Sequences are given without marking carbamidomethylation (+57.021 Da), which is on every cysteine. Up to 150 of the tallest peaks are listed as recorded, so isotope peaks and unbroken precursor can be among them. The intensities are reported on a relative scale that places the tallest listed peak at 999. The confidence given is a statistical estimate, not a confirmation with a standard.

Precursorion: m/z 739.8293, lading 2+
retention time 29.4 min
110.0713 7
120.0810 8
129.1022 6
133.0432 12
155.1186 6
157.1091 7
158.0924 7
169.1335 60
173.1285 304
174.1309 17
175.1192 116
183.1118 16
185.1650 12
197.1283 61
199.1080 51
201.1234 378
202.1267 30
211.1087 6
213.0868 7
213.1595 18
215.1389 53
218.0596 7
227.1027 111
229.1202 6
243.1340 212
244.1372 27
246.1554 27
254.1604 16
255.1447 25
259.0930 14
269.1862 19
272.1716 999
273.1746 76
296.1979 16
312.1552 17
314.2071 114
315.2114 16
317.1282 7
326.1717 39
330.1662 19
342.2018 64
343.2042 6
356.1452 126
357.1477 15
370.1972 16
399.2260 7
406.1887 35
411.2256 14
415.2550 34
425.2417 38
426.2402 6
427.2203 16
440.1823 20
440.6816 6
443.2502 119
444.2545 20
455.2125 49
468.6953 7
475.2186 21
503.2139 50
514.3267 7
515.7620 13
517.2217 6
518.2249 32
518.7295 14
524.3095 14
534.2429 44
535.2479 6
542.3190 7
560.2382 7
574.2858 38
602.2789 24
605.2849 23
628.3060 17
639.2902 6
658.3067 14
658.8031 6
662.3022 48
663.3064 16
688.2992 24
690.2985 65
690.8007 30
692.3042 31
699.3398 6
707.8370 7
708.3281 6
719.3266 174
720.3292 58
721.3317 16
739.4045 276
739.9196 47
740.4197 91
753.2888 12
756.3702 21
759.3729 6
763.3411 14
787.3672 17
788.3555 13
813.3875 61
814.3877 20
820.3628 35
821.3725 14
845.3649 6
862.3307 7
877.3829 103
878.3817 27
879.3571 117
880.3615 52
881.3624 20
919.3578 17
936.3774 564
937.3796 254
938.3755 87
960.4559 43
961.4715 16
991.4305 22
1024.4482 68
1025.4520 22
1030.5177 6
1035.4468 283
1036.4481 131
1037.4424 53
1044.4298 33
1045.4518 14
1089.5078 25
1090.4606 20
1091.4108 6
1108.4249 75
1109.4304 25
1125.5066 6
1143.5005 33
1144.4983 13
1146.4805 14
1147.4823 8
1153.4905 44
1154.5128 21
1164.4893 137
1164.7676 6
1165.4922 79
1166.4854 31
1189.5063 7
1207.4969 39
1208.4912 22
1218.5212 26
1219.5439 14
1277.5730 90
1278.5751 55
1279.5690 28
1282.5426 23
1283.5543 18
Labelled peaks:
Imm-F 120.08
y1-H2O 157.11
y1-NH3 158.09
a2 169.13
y1 175.12
b2 197.13
y2-H2O 254.16
y2-NH3 255.14
y2 272.17
y2 isotope 273.17
b3 326.17
internal PEE 356.15
internal PEE isotope 357.15
a4 427.22
b4 455.21
internal PEEF 503.21
internal PEEFG 560.24
a5 574.29
b5 602.28
y6-CH4SO 628.31
y13²⁺ 690.30
y13²⁺ isotope 690.80
y6 692.30
y7-CH4SO 699.34
parent-CH4SO²⁺ 707.84
y7 763.34
b8 787.37
y9-CH4SO 813.39
y9-CH4SO isotope 814.39
y8 820.36
y8 isotope 821.37
y9 877.38
y9 isotope 878.38
y10-CH4SO 960.46
b10 991.43
y10 1024.45
y10 isotope 1025.45
b12-CH4SO 1143.50
b12-CH4SO isotope 1144.50
y11 1153.49
b12 1207.50
b12 isotope 1208.49
y12 1282.54
y12 isotope 1283.55
Top candidate: VPEEFGGAGM(ox)TDPR
P(correct): 99%
Other possibilities: none
Modifications: oxidation on M10
Calculated mass: 1477.6507 Da
Error: -4.5 ppm
Matched intensity: 32%
Source protein: Acyl-CoA dehydrogenase, long-chain specific (LCAD) (FRAAL2362, Q0RN78)
Residues: 56-69
Species: Frankia alni
Probable second peptide in the scan: TVLEVGCGGAQCAR, charge 2, m/z 739.35; its peaks: b2 201.12, y2 246.16, b3 314.21, y3 406.19, b4 443.25, y4 534.24, b5 542.32, y5 605.28, y6 662.30, y7 719.33, b7 759.37, y8 879.36, y9 936.38, y10 1035.45, y11 1164.49, y12 1277.57

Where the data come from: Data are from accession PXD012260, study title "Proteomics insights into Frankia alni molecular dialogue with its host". The sample derives from Frankia alni ACN14a. Proteomic profiling of the nitrogen-fixing actinobacterium Frankia alni ACN14a to define proteins involved in its molecular dialogue with its actinorhizal plant host. Experimental condition: strain: ACN14a. Enzyme: trypsin. For these measurements the instrument was Q Exactive.